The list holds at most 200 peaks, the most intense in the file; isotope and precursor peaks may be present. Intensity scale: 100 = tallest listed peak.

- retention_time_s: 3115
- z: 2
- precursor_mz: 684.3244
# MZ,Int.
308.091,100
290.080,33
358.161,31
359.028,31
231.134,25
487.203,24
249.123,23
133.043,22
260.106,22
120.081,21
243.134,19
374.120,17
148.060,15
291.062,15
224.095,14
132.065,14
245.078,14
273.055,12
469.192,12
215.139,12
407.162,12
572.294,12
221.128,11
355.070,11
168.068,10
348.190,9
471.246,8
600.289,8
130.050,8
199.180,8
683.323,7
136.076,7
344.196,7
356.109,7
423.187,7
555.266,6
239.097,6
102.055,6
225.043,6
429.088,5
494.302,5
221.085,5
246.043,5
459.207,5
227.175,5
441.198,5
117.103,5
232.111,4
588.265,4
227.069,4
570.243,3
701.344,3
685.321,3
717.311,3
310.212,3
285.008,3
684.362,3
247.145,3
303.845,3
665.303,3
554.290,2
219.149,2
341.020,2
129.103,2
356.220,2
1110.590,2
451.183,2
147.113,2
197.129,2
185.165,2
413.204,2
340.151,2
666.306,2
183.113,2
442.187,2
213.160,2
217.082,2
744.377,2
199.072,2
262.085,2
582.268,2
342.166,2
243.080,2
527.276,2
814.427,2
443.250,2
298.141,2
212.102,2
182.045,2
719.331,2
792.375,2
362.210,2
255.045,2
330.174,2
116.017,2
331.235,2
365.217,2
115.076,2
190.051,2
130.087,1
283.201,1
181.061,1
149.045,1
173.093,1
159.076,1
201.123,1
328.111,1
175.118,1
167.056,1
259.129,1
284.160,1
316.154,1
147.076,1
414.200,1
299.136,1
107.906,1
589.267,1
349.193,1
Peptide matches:
* IEDELITFVC[+57.0215]E 99%
Modifications: carbamidomethylation on C10 | Molecular formula: C60H94N12O22S | Monoisotopic mass: 1366.6326 Da | Precursor mass error: +1.2 ppm | Order taken from the database: I1-E2, I6-T7
Peak identities: imm(E) = 102.055, imm(F) = 120.081, y1-H2O = 130.050, imm(C(cam)) = 133.043, y1 = 148.060, a2 = 215.139, b2 = 243.134, y2-H2O = 290.080, y2 = 308.091, b3-H2O = 340.151, int ITF-H2O = 344.196, int TFV = 348.190, int TFV M+1 = 349.193, int EDE-H2O = 356.109, int ELI = 356.220, b3 = 358.161, int ITF = 362.210, int EDE = 374.120, y3 = 407.162, a4 = 459.207, b4-H2O = 469.192, int DELI = 471.246, b4 = 487.203, a5 = 572.294, b5 = 600.289, b7 = 814.427

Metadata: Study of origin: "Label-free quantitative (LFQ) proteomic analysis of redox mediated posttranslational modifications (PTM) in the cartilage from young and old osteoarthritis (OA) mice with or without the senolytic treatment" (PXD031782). The sample material stems from Mus musculus. The digesting enzyme was trypsin. Measured on Q Exactive HF.